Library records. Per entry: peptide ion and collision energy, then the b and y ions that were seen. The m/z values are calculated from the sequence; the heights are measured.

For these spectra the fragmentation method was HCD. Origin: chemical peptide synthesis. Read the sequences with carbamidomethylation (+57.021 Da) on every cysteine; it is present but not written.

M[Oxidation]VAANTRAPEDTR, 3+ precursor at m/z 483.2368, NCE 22
247.111	15	b2+
276.167	24	y2+
318.148	7	b3+
473.241	5	y8++
530.263	5	y9++
565.781	24	y10++
586.772	15	b11++
601.300	100	y11++
650.834	10	y12++

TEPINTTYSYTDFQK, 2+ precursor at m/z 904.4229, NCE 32
147.113	21	y1+
231.098	89	b2+
275.171	24	y2+
328.150	35	b3+
422.240	51	y3+
441.234	9	b4+
537.267	42	y4+
555.277	3	b5+
627.288	2	y10++
638.314	56	y5+
656.325	3	b6+
789.378	62	y13++
801.378	38	y6+
888.410	85	y7+
1051.473	84	y8+
1152.521	70	y9+
1253.568	52	y10+
1367.611	100	y11+
1480.695	14	y12+
1577.748	18	y13+

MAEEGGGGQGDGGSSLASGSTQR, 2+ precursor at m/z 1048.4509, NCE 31
175.119	16	y1+
203.085	29	b2+
332.127	20	b3+
491.257	18	y4+
548.279	45	y5+
635.311	100	y6+
706.348	89	y7+
819.432	34	y8+
906.464	41	y9+
993.496	32	y10+
1050.517	29	y11+
1107.539	74	y12+
1222.566	25	y13+
1279.587	91	y14+
1407.646	22	y15+
1464.667	26	y16+
1521.689	27	y17+
1578.710	20	y18+
1635.732	34	y19+

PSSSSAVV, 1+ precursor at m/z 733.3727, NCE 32
185.092	29	b2+
217.155	7	y2+
272.124	33	b3+
359.156	29	b4+
446.188	22	b5+
517.225	100	b6+
616.294	71	b7+

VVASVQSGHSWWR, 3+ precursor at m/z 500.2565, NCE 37
175.119	28	y1+
199.144	33	b2+
270.181	1	b3+
361.198	13	y2+
386.188	9	y5++
414.699	4	y6++
458.215	9	y7++
522.244	4	y8++
547.278	16	y3+
571.778	7	y9++
615.294	8	y10++
634.310	43	y4+
650.813	5	y11++
771.369	24	y5+
828.390	44	y6+
915.422	100	y7+
1043.481	66	y8+
1142.549	7	y9+
1229.581	5	y10+

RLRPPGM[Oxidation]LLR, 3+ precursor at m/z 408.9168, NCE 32
175.119	100	y1+
213.650	26	b3++
262.177	4	b4++
270.192	18	b2+
288.203	30	y2+
339.214	15	b6++
351.702	5	y6++
400.228	13	y7++
401.287	47	y3+
412.732	24	b7++
426.294	12	b3+
469.274	19	b8++
478.279	9	y8++
525.816	15	b9++
534.821	27	y9++
548.323	8	y4+
605.344	19	y5+
702.397	17	y6+
799.449	6	y7+

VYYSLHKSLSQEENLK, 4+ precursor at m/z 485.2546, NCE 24
147.113	5	y1+
263.139	10	b2+
374.240	2	y3+
475.928	2	y12+++
480.753	8	y8++
503.282	6	y4+
504.939	5	y13+++
559.293	95	y14+++
588.317	5	y10++
613.648	100	y15+++
632.325	11	y5+
656.846	8	y11++
713.388	5	y12++
756.904	21	y13++
760.384	3	y6+
838.436	3	y14++
847.416	3	y7+

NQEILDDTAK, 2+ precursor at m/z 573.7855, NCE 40
147.113	48	y1+
218.150	40	y2+
243.109	68	b2+
319.198	64	y3+
372.151	34	b3+
434.225	54	y4+
549.251	80	y5+
662.336	100	y6+
775.420	51	y7+
904.462	25	y8+

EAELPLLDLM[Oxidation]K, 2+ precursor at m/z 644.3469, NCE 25
147.113	1	y1+
201.087	6	b2+
294.148	2	y2+
330.130	28	b3+
407.232	1	y3+
423.244	22	y7++
443.214	9	b4+
479.786	5	y8++
522.259	9	y4+
635.343	9	y5+
653.350	1	b6+
748.427	4	y6+
845.480	100	y7+
958.564	10	y8+
1087.607	6	y9+

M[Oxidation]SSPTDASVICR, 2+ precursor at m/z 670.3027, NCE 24
175.119	4	y1+
235.075	74	b2+
322.107	24	b3+
335.150	13	y2+
448.234	13	y3+
509.753	26	y9++
520.207	2	b5+
547.302	7	y4+
553.269	22	y10++
634.334	17	y5+
635.234	2	b6+
705.371	13	y6+
820.398	11	y7+
892.372	2	b9+
921.446	8	y8+
1005.456	2	b10+
1018.499	100	y9+
1105.531	20	y10+
1192.563	4	y11+

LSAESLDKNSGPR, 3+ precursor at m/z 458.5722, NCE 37
175.119	13	y1+
201.123	32	b2+
272.172	11	y2+
329.193	23	y3+
329.685	15	y6++
387.199	17	y7++
416.225	47	y4+
443.741	13	y8++
487.257	46	y9++
530.268	79	y5+
551.772	18	b11++
587.297	18	y11++
630.813	22	y12++
658.363	86	y6+
773.390	100	y7+
886.474	31	y8+
973.506	54	y9+
1102.549	17	y10+

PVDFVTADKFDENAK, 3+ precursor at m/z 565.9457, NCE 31
147.113	40	y1+
197.128	36	b2+
218.150	10	y2+
312.155	33	b3+
332.193	10	y3+
362.169	31	y6++
426.217	14	y7++
459.224	23	b4+
461.235	19	y4+
483.730	6	y8++
519.249	9	y9++
558.292	14	b5+
560.787	3	b10++
569.772	40	y10++
576.262	19	y5+
618.301	3	b11++
619.307	23	y11++
659.340	4	b6+
692.841	22	y12++
723.331	37	y6+
730.377	3	b7+
739.844	1	b13++
750.354	100	y13++
799.888	51	y14++
845.404	4	b8+
851.426	12	y7+
966.453	14	y8+
1037.490	14	y9+
1138.537	23	y10+
1237.606	5	y11+

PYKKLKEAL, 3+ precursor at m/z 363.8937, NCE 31
132.102	100	y1+
195.113	4	b3++
203.139	15	y2+
259.160	5	b4++
261.123	25	b2+
315.702	5	b5++
379.750	12	b6++
389.218	8	b3+
415.279	17	y7++
444.271	10	b7++
460.277	34	y4+
479.790	17	b8++
496.811	14	y8++
517.313	6	b4+
573.361	18	y5+
630.397	7	b5+
701.456	40	y6+
829.551	7	y7+